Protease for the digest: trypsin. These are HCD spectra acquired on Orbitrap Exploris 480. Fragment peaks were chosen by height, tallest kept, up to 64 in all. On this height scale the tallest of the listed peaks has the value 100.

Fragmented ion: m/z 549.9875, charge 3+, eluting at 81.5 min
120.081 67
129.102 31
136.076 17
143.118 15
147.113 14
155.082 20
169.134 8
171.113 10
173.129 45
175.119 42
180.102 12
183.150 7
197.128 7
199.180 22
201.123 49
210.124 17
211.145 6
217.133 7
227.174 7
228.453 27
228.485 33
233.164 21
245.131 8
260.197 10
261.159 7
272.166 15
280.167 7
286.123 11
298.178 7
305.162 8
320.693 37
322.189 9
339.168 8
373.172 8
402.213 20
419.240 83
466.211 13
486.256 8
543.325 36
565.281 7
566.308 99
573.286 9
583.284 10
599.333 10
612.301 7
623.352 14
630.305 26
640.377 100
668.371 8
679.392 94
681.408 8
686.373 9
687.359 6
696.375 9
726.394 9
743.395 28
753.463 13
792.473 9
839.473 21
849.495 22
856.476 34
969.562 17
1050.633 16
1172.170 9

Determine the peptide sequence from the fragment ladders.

Precursor record: m/z 549.9875 | charge 3+ | neutral mass 1646.941 Da.

Here is the y series, read from the C-terminus and starting from water plus a proton (19.018):
y1 175.119: +156.101 = R
y2 322.189: +147.070 = F
y3 419.240: +97.051 = P
y4 566.308: +147.068 = F
y5 679.392: +113.084 = L/I
y6 792.473: +113.081 = L/I
y7 849.495: +57.022 = G
Beyond the last y ion, up to the whole peptide (MH+): 798.45 = an unresolved gap

b-ion ladder, read starting at the N-terminus, from a single proton (1.007):
b2 227.174: +226.167 = tentatively L/I + L/I
b? 599.333: +372.159 = tentatively W + W
b? 686.373: +87.040 = S
b? 856.476: +170.103 = a gap that could be A + V, or G + L/I
b? 969.562: +113.086 = L/I

b 686.373 plus y 849.495 differs from the neutral mass plus two protons by 113.09 = L/I

Combined: <226.167><372.159>SLGLLFPFR. These steps give only the mass of each gap. L is written for L/I.

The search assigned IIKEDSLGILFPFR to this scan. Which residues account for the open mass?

226.167: II, 226.168 by calculation
372.159: KED, 372.164 by calculation
Peptide mass: 1646.940 Da (calculated).

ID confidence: 0.99
Ion assignments: 175.12: y(1), 322.19: y(2), 419.24: y(3), 210.12: y(3)(2+), 566.31: y(4), 679.39: y(5), 792.47: y(6), 849.50: y(7), 227.17: b(2), 599.33: b(5), 686.37: b(6), 856.48: b(8), 969.56: b(9), 305.16: y(2)-NH3, 402.21: y(3)-NH3, 169.13: b(3)-H2O(2+), 199.18: a(2), 143.12: int LG-CO, 171.11: int LG, 173.13: int SL-CO, 201.12: int SL, 217.13: int FP-CO, 233.16: int LF-CO, 245.13: int FP, 261.16: int LF, 373.17: int KED, 486.26: int IKED, 120.08: imm(F)